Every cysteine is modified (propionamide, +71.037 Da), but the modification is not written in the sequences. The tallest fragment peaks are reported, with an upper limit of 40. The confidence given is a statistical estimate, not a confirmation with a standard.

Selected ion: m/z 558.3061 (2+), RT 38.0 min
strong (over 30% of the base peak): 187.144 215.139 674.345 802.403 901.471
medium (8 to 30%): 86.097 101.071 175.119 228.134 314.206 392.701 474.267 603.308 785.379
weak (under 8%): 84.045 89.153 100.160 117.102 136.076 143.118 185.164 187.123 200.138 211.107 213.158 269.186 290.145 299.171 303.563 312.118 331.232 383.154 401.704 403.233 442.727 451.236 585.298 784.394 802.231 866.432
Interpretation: TLVQAEALDR, 99%
Mods: none; Precursor mass error: -0.5 ppm; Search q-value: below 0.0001; Protein match: Adenylate kinase 4, mitochondrial (AK4, Q0VCP1); Location: 93-102; Species: Bos taurus; Residues the ladder does not order: T1-L2
Interpreted peaks:
84.045 imm(E-H2O)
86.097 imm(L/I)
101.071 imm(Q)
175.119 y1
185.164 int(LV-CO)
187.144 a2
200.138 int(VQ-CO)
213.158 int(LV)
215.139 b2
228.134 int(VQ)
290.145 y2
299.171 int(VQA)
314.206 b3
392.701 y7-H2O++
401.704 y7++
403.233 y3
442.727 y8-NH3++
451.236 y8++
474.267 y4
585.298 y5-H2O
603.308 y5
674.345 y6
784.394 y7-H2O
785.379 y7-NH3
802.403 y7
901.471 y8

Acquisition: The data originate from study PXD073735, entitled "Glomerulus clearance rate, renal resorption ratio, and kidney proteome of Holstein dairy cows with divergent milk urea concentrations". The sample analysed here came from Bos taurus. Experimental condition: strain: German Holstein; material: kidney cortex and medulla; medium: total mixed ration, 15% crude protein. Peptides were produced with trypsin as the protease. Measurements were performed with Q Exactive HF as the instrument.